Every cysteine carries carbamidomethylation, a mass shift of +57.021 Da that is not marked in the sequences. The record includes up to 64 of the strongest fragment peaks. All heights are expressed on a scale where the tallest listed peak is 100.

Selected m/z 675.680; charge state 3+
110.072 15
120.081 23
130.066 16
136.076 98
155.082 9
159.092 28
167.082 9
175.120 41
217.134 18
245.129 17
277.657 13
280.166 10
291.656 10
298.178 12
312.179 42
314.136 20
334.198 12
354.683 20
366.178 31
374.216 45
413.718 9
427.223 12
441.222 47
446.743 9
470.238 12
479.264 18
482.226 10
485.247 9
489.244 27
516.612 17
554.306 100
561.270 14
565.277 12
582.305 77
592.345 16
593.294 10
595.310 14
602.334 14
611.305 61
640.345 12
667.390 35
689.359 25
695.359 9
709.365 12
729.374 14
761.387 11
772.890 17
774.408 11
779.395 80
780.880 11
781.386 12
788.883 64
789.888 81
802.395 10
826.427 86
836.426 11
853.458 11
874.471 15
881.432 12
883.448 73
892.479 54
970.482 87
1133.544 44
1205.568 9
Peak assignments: y1 = 175.120; y3 = 485.247; y4 = 582.305; y4^2+ = 291.656; y5 = 729.374; y6 = 826.427; y6^2+ = 413.718; y7 = 883.448; y8 = 970.482; y9 = 1133.544; b3 = 298.178; b6 = 611.305; b8 = 779.395; b9 = 892.479; y4-NH3 = 565.277; b2-H2O = 167.082; b3-H2O = 280.166; b6-H2O = 593.294; b8-H2O = 761.387; b9-H2O = 874.471; internal-GP = 155.082; internal-PF-CO = 217.134; internal-PF = 245.129; internal-PTD = 314.136; internal-LPTD = 427.223; internal-PTDPA = 482.226; internal-PTDPAL = 595.310; imm. F = 120.081; imm. Y = 136.076
Candidate: PSLPTDPALYSGPFPFYR
Match confidence: secure
Modifications: none
Molecular formula: C98H137N21O26
Monoisotopic mass: 2024.0044 Da
Backbone bonds with an ion: 11 of 17
Order not shown by the fragments: P1-L3, P4-D6, P7-A8, F16-Y17

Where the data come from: Taxonomy: Homo sapiens. Fragmentation method: HCD.